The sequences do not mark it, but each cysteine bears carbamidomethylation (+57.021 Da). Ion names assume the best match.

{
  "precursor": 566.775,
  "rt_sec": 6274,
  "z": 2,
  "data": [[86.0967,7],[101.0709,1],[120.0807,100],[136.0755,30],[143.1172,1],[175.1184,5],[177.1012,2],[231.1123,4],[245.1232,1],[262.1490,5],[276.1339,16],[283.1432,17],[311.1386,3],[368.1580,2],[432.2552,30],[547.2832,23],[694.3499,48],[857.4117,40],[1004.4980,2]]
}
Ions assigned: 175.1184 is y1 +R | 262.1490 is y2 +S | 432.2552 is y4 +GI | 547.2832 is y5 +D | 694.3499 is y6 +F | 857.4117 is y7 +Y | 276.1339 is b3 +AGF | 245.1232 is y2-17 | 101.0709 is a2 | 283.1432 is internal FY-28 | 311.1386 is internal FY | 368.1580 is internal GFY | 86.0967 is Imm-L/I | 120.0807 is Imm-F | 136.0755 is Imm-Y
Possible sequences:
1. AGFYFDGISR, 99%
Formula: C53H73N13O15 | Theoretical neutral mass: 1131.5349 Da | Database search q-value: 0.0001 | Stretches of unproven order: A1-F3, G7-I8

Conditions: The digest was prepared with trypsin. Instrument used: Q Exactive Plus.